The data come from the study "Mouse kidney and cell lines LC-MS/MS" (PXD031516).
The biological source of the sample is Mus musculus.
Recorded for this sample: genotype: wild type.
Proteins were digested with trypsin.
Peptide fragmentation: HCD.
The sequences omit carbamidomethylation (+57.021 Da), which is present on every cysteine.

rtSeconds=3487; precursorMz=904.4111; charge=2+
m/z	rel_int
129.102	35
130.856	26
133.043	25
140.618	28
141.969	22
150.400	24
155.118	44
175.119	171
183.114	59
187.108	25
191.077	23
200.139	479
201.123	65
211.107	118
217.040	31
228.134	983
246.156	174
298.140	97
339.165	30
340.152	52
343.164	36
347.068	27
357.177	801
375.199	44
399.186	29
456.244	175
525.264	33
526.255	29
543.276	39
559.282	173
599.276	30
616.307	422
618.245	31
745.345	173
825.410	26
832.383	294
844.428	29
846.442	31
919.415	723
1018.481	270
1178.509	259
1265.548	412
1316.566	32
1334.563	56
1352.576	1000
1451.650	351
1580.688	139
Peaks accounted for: immonium C(cam) 133.043, y1 175.119, internal VS 187.108, a2 200.139, b2-NH3 211.107, b2 228.134, y2 246.156, b3-H2O 339.165, b3-NH3 340.152, b3 357.177, y3 375.199, b4 456.244, b5-H2O 525.264, b5-NH3 526.255, b5 543.276, y5 559.282, y6-NH3 599.276, y6 616.307, y7 745.345, y8 832.383, y9 919.415, y10 1018.481, y11 1178.509, y12 1265.548, y13-H2O 1334.563, y13 1352.576, y14 1451.650, y15 1580.688
Potential peptides:
1) NLEVSSCVSSEGPSEAR | high
Chemical formula: C71H118N22O31S | Calculated mass: 1806.8054 Da | Precursor mass error: +1.2 ppm | Matched intensity: 92% | Taxon: Mus musculus | Residues the ladder does not order: N1-L2, P13-S14